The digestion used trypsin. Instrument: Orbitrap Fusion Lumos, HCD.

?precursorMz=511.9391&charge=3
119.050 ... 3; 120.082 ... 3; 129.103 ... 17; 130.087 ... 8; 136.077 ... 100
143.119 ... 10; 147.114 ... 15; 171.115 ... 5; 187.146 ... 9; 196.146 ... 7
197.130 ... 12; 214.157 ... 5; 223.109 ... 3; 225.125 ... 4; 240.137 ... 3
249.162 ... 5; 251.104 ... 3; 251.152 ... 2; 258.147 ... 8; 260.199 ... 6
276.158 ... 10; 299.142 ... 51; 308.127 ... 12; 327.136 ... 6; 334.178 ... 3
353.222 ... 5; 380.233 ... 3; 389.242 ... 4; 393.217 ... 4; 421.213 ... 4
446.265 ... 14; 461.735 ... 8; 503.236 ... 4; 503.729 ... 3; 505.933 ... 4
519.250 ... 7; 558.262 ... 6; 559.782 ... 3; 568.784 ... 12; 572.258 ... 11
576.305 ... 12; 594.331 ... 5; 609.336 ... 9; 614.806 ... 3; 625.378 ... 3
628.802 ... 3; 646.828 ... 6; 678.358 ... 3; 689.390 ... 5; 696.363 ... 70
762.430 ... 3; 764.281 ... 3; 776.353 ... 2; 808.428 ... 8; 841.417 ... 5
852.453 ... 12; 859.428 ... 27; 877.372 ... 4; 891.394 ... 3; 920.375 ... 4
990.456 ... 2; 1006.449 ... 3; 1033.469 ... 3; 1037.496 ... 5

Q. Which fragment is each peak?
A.
147.114 → y1 +K
260.199 → y2 +I
187.146 → y3²⁺ +L
625.378 → y5 +DH
762.430 → y6 +H
461.735 → y7²⁺ +C[+57.0215]
1037.496 → y8 +D
519.250 → y8²⁺
568.784 → y9²⁺ +V
646.828 → y11²⁺ +GV
129.103 → y1-H2O
130.087 → y1-NH3
559.782 → y9-H2O²⁺
225.125 → b2-NH3
380.233 → b4-H2O
594.331 → b6-H2O
1006.449 → b9-H2O
503.729 → b9-H2O²⁺
572.258 → b10-H2O²⁺
628.802 → b11-H2O²⁺
214.157 → a2
505.933 → precursor-H2O³⁺

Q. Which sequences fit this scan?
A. QLGVVDC[+57.0215]HDHLIK
P(correct): 0.99
Also possible: none

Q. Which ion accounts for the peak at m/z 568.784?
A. The ion y9²⁺ gives the peak at m/z 568.784; it corresponds to the last 9 residues (VDCHDHLIK), charge 2+.

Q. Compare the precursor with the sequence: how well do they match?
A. m/z (calc) = 511.9329; error = +12.1 ppm.

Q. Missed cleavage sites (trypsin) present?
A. Zero missed sites.